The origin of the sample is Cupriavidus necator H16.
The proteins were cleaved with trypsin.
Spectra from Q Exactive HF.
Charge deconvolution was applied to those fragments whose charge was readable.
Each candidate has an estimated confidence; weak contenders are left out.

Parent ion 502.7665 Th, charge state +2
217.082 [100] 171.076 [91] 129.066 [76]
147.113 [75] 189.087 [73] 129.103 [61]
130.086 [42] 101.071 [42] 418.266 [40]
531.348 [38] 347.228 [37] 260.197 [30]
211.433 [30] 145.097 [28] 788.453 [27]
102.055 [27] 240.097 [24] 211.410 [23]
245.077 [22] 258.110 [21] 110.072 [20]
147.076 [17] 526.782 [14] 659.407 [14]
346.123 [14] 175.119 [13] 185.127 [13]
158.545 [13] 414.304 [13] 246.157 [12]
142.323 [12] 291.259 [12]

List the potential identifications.
TDEQLASLK
Est. probability: 0.99

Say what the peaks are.
101.07 (imm. Q), 102.06 (imm. E), 129.10 (y1-18), 130.09 (y1-17), 147.11 (y1), 185.13 (int. LA), 189.09 (a2), 217.08 (b2), 240.10 (int. EQ-18), 245.08 (int. DE), 258.11 (int. EQ), 260.20 (y2), 346.12 (b3), 347.23 (y3), 418.27 (y4), 531.35 (y5), 659.41 (y6), 788.45 (y7)

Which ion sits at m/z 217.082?
The peak at m/z 217.082 is b2: the first 2 residues (TD), charge 1+.